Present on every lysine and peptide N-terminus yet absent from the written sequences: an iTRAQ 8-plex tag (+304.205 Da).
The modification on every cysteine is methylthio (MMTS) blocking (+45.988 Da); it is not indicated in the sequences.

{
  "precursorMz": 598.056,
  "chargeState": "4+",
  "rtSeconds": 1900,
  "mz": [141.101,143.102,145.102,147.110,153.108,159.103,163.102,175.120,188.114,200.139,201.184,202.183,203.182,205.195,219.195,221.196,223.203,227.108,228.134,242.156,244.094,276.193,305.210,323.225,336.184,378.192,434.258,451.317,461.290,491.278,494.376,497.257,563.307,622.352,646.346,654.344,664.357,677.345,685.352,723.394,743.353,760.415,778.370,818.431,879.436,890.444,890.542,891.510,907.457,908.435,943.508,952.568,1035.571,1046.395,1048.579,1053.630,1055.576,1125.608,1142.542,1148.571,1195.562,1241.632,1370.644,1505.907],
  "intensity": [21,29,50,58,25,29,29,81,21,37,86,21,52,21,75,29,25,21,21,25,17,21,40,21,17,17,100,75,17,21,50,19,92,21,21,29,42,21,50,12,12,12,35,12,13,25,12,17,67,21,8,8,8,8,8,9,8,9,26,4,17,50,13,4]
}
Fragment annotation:
175.120 y1+
336.184 y5++
1142.542 y9+
1241.632 y10+
685.352 y11++
434.258 b1+
563.307 b2+
664.357 b3+
1148.571 b7+
654.344 y5-NH3+
646.346 b3-H2O+
Likeliest peptide: EETNEIQVVNEEPQRDR (high, 99%)
Formula: C91[13C]7H161N30[15N]O38 | Theoretical neutral mass: 2388.1824 Da | Intensity explained: 27% | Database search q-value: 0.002 | Source protein: Golgi membrane protein 1 (GOLM1, Q8NBJ4)

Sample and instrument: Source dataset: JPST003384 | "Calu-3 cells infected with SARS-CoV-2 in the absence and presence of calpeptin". Derived from Homo sapiens. Conditions of this sample: strain: Calu-3; material: cells. Protease for the digest: trypsin. Instrument used: TripleTOF 5600.